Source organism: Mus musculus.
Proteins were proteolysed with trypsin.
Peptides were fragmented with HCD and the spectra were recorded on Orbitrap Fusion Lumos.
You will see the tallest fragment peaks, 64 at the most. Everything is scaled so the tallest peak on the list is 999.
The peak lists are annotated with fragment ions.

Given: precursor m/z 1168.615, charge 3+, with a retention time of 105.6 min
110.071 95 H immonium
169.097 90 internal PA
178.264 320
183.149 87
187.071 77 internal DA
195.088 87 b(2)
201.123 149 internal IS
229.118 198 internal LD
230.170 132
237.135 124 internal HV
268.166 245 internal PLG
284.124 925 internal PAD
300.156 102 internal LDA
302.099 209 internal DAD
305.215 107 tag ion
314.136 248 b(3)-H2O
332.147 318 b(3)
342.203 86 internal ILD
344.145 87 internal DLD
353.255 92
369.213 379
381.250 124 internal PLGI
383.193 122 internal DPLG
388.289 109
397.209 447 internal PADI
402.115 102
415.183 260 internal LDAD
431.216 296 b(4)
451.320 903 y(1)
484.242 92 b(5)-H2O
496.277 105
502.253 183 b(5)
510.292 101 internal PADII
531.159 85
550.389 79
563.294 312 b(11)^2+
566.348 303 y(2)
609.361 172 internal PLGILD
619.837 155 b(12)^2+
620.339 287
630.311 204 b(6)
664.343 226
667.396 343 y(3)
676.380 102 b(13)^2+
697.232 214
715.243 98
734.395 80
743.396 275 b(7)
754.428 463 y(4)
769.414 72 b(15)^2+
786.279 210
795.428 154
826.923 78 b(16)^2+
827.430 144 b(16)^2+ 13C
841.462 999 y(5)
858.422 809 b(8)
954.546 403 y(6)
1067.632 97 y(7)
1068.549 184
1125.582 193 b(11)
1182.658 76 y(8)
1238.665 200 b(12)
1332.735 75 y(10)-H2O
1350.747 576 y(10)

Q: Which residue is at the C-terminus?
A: K = lysine.

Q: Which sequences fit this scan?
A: GHHVAQLDPLGILDADLDSSVPADIISSTDK[TMTpro] (confidence 99%)

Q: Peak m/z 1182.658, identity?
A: m/z 1182.658 corresponds to y(8), i.e. the last 8 residues (DIISSTDK), charge 1+.

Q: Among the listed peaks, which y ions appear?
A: y1, y2, y3, y4, y5, y6, y7, y8 and y10.